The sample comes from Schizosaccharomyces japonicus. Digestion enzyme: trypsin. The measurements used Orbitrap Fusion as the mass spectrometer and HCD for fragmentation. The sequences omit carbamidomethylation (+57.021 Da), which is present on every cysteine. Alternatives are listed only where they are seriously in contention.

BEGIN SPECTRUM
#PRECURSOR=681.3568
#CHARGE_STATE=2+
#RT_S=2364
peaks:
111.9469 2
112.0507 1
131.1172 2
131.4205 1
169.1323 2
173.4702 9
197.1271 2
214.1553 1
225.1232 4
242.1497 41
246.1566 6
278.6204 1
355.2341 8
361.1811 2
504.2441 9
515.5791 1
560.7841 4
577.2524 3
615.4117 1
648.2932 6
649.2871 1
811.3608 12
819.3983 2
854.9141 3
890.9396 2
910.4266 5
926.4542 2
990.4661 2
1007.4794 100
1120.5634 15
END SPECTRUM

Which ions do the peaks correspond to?
* 246.1566 = y2
* 361.1811 = y3
* 577.2524 = y5
* 648.2932 = y6
* 811.3608 = y7
* 910.4266 = y8
* 1007.4794 = y9
* 504.2441 = y9++
* 1120.5634 = y10
* 560.7841 = y10++
* 242.1497 = b2
* 355.2341 = b3
* 225.1232 = b2-NH3
* 214.1553 = a2
* 169.1323 = int(PV-CO)
* 197.1271 = int(PV)

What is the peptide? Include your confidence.
#1 LQIPVYATDDAR | 99%

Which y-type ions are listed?
y2, y3, y5, y6, y7, y8, y9 and y10.